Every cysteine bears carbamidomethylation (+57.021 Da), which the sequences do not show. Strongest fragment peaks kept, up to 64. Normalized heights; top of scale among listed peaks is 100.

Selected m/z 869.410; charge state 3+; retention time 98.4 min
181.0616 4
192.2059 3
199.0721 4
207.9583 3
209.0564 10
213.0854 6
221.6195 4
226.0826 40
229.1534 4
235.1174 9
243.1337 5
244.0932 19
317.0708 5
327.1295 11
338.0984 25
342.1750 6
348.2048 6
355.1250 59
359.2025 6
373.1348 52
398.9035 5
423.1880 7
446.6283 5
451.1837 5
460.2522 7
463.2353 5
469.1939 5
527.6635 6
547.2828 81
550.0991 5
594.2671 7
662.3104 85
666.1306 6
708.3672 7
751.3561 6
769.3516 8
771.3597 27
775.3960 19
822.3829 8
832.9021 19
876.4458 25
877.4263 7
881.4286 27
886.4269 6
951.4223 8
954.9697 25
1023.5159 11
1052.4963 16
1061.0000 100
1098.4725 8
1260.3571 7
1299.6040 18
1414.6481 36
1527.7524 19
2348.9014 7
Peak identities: 213.09 int. PD | 226.08 b(2)-H2O | 235.12 int. PH | 243.13 int. EL | 244.09 b(2) | 342.18 y(3)-NH3 | 348.20 int. PHI | 355.13 b(3)-H2O | 359.20 y(3) | 373.13 b(3) | 460.25 y(4) | 469.19 b(4)-NH3 | 547.28 y(5) | 594.27 int. PDFPH | 662.31 y(6) | 775.40 y(7) | 832.90 y(14) 2+ | 876.45 y(8) | 881.43 y(15) 2+ | 954.97 y(16) 2+ | 1023.52 y(9) | 1052.50 y(18)-NH3 2+ | 1061.00 y(18) 2+ | 1414.65 y(12) | 1527.75 y(13)
Top candidate: ENELPDFPHIDEFFTLN(deam)STPSR, 0.99
Mods: deamidation on N17
Elemental formula: C117H168N28O40
Matched intensity: 75%
Protein: Myb/SANT-like DNA-binding domain-containing protein 4 (MSANTD4, Q8NCY6)
Protein positions: 174-195
Species: Homo sapiens
Measured neutral mass: 2605.208 Da
Order not fixed by the main ion series: E1-N2, P5-D6, D11-F13, P20-R22

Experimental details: Sample origin: Homo sapiens. Peptides were generated by digestion with trypsin. Fragmentation was carried out by HCD.